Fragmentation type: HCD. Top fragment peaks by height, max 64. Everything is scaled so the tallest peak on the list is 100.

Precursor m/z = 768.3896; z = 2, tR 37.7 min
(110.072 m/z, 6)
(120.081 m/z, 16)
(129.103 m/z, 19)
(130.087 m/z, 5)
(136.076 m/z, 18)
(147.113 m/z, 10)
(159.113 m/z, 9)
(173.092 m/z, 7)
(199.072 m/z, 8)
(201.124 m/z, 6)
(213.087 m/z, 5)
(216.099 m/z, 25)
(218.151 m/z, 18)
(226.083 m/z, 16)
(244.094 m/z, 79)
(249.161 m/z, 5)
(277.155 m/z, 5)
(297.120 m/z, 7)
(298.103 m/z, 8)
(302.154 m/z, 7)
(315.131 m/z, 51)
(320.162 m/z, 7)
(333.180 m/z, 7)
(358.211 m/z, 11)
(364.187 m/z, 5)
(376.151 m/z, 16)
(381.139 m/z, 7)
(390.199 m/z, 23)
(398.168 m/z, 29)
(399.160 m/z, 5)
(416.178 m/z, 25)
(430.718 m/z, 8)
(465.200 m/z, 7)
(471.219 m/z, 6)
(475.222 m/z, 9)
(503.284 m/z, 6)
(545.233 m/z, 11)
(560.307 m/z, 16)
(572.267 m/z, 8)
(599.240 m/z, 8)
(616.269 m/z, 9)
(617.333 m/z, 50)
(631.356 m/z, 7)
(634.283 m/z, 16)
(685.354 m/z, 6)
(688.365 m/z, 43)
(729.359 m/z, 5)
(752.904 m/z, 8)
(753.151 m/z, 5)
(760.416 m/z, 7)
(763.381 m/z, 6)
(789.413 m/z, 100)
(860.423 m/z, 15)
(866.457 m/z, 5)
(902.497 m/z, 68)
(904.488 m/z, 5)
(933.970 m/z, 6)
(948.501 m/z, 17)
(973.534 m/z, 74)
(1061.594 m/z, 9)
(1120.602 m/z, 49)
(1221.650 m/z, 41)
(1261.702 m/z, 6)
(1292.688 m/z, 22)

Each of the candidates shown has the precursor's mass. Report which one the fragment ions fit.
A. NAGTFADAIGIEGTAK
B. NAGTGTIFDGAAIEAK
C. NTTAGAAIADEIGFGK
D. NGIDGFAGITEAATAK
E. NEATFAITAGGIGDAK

E.

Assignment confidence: 99%
Peak identities:
- imm F, 120.081
- y1-H2O, 129.103
- y1-NH3, 130.087
- y1, 147.113
- int AT, 173.092
- y2-NH3, 201.124
- a2, 216.099
- y2, 218.151
- b2-H2O, 226.083
- b2, 244.094
- b3-H2O, 297.120
- b3-NH3, 298.103
- b3, 315.131
- int ATF, 320.162
- y3, 333.180
- y4, 390.199
- b4-H2O, 398.168
- b4, 416.178
- y5, 503.284
- b5-H2O, 545.233
- y6, 560.307
- b6-H2O, 616.269
- y7, 617.333
- b6, 634.283
- y8, 688.365
- b7-H2O, 729.359
- y9, 789.413
- y10, 902.497
- y11, 973.534
- y12, 1120.602
- y13, 1221.650
- y14, 1292.688